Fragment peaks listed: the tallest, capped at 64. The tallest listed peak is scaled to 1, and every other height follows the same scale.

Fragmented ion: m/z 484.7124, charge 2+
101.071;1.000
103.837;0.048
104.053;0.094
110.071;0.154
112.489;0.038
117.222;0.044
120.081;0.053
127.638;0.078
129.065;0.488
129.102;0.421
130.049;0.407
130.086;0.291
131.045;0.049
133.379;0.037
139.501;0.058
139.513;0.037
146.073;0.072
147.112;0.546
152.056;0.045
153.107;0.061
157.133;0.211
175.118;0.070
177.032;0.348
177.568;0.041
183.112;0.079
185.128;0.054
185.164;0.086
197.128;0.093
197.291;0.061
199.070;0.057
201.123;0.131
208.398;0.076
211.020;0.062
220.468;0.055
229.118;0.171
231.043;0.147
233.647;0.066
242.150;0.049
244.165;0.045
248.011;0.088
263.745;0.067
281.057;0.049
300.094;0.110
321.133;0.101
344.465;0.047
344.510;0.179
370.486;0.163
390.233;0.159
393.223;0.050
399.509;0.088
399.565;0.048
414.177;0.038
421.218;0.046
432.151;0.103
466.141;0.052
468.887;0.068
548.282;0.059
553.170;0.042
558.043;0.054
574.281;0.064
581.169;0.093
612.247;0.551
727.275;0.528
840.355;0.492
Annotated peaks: 147.112 [y1], 390.233 [y4], 612.247 [y5], 727.275 [y6], 840.355 [y7], 129.065 [b2], 242.150 [b3], 129.102 [y1-18], 130.086 [y1-17], 101.071 [a2], 157.133 [int AL-28], 185.128 [int AL], 201.123 [int LD-28], 229.118 [int LD], 466.141 [int C[+119.0041]SGV]
Call: GALDC[+119.0041]SGVK
Assignment confidence: 90%
Other contenders: -
Chemical formula: C37H65N11O15S2 | Precursor mass error: -0.1 ppm | Explained intensity: 56% | Bond coverage: 5 of 8 | Neutral mass: 967.410 Da | Order taken from the database: G1-A2, S6-V8

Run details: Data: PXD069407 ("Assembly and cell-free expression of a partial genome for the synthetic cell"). Experimental condition: material: cell-free expression reaction (PURE system); time: 16 h at 37 °C; extract: tryptic digest. enzyme=trypsin. The mass spectrometer used for acquisition was Q Exactive.